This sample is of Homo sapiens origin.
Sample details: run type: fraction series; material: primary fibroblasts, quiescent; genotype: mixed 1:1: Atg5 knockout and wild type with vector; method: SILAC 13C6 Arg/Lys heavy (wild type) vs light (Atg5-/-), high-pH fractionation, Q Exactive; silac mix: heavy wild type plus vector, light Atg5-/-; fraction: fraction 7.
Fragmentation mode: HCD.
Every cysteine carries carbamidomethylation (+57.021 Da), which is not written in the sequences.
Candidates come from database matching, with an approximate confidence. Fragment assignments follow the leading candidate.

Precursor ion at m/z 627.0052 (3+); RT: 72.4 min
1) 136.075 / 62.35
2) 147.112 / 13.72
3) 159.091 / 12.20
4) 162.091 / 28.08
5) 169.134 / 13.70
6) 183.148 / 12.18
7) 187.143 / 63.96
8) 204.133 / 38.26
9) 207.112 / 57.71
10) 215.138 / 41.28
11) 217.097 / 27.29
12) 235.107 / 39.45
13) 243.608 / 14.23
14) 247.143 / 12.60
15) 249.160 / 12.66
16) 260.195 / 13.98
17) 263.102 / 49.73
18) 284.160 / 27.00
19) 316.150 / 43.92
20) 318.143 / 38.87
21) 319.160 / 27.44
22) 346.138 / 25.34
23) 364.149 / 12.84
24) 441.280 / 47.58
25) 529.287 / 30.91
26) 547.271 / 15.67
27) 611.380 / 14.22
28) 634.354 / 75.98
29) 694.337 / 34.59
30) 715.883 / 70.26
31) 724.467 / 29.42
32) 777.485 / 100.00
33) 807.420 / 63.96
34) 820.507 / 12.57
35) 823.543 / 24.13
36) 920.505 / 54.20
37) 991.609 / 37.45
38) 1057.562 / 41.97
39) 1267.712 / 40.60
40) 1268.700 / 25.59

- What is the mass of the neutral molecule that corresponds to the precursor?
  Mass (neutral) 1877.994 Da, computed as (m/z − 1.00728) × 3.

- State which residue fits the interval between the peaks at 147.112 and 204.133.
  The residue mass of glycine (G) is 57.021, which matches the gap of 57.021.

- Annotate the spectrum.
  147.112 -> y1 | 204.133 -> y2 | 319.160 -> y3 | 547.271 -> y5 | 694.337 -> y6 | 807.420 -> y7 | 920.505 -> y8 | 1057.562 -> y9 | 529.287 -> y9^2+ | 634.354 -> y11^2+ | 715.883 -> y12^2+ | 235.107 -> b2 | 217.097 -> b2-H2O | 318.143 -> b3-H2O | 207.112 -> a2 | 187.143 -> internal TL-CO | 215.138 -> internal TL | 247.143 -> internal FV | 136.075 -> immonium Y

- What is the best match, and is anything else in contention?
  #1 FSTLYPLHILFVEDGK (confidence 99%)

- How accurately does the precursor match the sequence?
  The computed m/z is 627.0049; the error is therefore +0.5 ppm.

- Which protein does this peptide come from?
  AP-1 complex subunit beta-1 (AP1B1, Q10567), residues 825 to 840.

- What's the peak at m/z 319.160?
  The peak at m/z 319.160 is y3: the last 3 residues (DGK), charge 1+.

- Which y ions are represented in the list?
  y1, y2, y3, y5, y6, y7, y8, y9, y11 and y12.